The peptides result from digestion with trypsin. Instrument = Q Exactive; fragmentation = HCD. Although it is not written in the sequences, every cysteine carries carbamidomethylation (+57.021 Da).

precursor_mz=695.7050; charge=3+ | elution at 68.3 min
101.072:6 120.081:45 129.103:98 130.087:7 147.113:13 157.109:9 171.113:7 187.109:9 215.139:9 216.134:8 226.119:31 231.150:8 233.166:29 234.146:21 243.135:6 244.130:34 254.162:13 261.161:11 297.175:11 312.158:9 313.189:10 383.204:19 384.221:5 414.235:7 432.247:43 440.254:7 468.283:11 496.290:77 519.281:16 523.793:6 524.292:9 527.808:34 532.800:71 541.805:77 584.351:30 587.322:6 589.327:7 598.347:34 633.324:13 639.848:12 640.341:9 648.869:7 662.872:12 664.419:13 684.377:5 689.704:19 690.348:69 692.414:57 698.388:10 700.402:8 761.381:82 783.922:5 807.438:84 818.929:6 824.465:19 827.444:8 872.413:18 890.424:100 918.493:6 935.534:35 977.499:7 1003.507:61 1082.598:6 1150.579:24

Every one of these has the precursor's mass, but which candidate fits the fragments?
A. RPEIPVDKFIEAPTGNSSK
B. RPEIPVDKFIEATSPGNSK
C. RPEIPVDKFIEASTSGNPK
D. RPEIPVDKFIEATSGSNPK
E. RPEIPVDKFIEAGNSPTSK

It's E: RPEIPVDKFIEAGNSPTSK. Matched b and y ions stand at 20 for A, 20 for B, 19 for C, 19 for D and 24 for E.

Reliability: high, 99%
Annotated peaks:
y1+	147.113
y2+	234.146
y4+	432.247
y5+	519.281
y6+	633.324
y7+	690.348
y8+	761.381
y9+	890.424
y10+	1003.507
y11+	1150.579
b2+	254.162
b3+	383.204
b4+	496.290
b5++	297.175
b6+	692.414
b7+	807.438
b8+	935.534
b9+	1082.598
b9++	541.805
b10++	598.347
b11++	662.872
b12++	698.388
b14++	783.922
b15++	827.444
y1-H2O+	129.103
y1-NH3+	130.087
y2-H2O+	216.134
y4-H2O+	414.235
y9-H2O+	872.413
b9-H2O++	532.800
b15-NH3++	818.929
a6+	664.419
prec-H2O+++	689.704
int(EI-CO)	215.139
int(FI-CO)	233.166
int(EI)	243.135
int(DK)	244.130
int(FI)	261.161
int(PVD)	312.158
int(PVDK)	440.254
int(PVDKF)	587.322
int(PVDKFI)	700.402
Imm-F	120.081